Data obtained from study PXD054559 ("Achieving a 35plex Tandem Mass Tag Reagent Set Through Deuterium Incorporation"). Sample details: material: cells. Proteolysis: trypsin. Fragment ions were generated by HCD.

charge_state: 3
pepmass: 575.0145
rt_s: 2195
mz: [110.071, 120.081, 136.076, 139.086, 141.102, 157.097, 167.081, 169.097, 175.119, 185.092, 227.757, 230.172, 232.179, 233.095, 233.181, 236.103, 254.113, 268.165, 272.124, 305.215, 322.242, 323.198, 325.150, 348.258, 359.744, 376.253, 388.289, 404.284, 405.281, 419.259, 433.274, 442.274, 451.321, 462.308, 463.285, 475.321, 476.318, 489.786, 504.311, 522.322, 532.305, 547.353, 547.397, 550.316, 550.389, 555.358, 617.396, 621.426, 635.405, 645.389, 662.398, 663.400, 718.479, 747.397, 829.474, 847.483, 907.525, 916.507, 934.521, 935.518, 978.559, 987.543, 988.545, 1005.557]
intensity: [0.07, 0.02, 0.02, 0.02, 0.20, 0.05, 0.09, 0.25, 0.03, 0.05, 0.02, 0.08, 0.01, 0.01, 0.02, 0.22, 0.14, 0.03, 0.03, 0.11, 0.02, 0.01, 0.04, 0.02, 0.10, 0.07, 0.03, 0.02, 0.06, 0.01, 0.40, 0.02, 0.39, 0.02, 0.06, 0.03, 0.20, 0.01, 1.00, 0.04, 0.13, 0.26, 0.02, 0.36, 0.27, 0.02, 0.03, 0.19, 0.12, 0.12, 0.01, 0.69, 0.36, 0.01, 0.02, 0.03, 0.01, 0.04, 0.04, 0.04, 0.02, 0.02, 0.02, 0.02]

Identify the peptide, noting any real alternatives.
[+304.2071]-ASSLPSSAPAVK[+304.2071]
Posterior probability: 0.99
Other contenders: none found

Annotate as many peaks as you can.
663.400 b4, 451.321 y1, 550.316 b3, 718.479 y4, 550.389 y2, 169.097 int AP, 141.102 int AP-CO, 621.426 y3, 254.113 int PSS-H2O, 532.305 b3-H2O, 645.389 b4-H2O, 635.405 a4, 305.215 intact tag, 359.744 y4²⁺, 167.081 int PS-H2O, 376.253 b1, 463.285 b2, 157.097 int PS-CO, 185.092 int PS, 916.507 b7-H2O, 935.518 b7 isotope, 934.521 b7, 522.322 a3, 268.165 int PAV, 272.124 int PSS, 847.483 b6, 1005.557 b8, 829.474 b6-H2O, 348.258 a1, 987.543 b8-H2O

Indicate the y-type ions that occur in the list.
y1, y2, y3 and y4.

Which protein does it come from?
Zinc finger protein 318 (ZNF318, Q5VUA4), residues 567 to 578.

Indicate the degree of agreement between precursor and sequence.
The theoretical value, m/z 575.0130, yields a relative error of +2.5 ppm.